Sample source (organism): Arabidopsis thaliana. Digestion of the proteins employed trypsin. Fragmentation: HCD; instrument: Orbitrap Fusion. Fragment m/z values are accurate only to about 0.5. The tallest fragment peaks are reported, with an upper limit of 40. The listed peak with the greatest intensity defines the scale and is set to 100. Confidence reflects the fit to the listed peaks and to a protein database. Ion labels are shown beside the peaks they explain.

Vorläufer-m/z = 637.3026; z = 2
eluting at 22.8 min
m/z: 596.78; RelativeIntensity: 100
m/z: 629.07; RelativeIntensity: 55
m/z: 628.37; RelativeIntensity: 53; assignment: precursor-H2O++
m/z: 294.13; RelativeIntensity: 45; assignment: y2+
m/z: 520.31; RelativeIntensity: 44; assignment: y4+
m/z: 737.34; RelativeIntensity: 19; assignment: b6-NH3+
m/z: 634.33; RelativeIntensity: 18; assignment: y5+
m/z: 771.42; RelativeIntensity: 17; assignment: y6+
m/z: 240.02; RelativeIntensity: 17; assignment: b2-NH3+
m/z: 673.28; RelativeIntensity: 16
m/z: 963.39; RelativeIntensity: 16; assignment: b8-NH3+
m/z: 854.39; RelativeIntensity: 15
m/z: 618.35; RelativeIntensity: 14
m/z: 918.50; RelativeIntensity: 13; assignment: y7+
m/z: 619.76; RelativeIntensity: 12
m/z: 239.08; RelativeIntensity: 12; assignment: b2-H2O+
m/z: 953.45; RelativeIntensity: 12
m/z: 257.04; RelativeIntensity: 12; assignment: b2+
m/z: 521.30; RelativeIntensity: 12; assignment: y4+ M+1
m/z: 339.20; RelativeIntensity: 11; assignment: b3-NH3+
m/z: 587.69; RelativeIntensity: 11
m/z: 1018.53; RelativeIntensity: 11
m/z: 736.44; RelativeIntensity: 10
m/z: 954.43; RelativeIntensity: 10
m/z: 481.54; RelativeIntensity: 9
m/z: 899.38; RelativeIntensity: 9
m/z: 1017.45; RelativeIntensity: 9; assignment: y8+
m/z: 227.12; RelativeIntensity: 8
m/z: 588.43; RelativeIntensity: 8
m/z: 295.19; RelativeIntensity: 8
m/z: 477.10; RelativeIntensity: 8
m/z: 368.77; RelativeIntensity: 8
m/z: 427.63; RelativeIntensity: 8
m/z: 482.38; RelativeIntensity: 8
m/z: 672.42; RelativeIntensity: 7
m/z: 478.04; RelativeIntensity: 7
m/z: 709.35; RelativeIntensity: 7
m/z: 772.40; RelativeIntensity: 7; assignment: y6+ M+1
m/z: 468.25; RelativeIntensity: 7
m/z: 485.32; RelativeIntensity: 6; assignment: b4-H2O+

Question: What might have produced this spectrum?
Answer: QQVM[+15.9949]HNPEFK, confident

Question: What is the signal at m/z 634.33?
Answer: m/z: 634.33 | Ion: y5+ | Description: the last 5 residues (NPEFK), charge 1+

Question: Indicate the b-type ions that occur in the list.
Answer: b2.

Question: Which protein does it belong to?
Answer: Ankyrin repeat domain-containing protein 2A (AKR2A, Q9SAR5), residues 107 to 116 (not unique: other genes encoding it, 2).

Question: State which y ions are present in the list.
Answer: y2, y4, y5, y6, y7 and y8.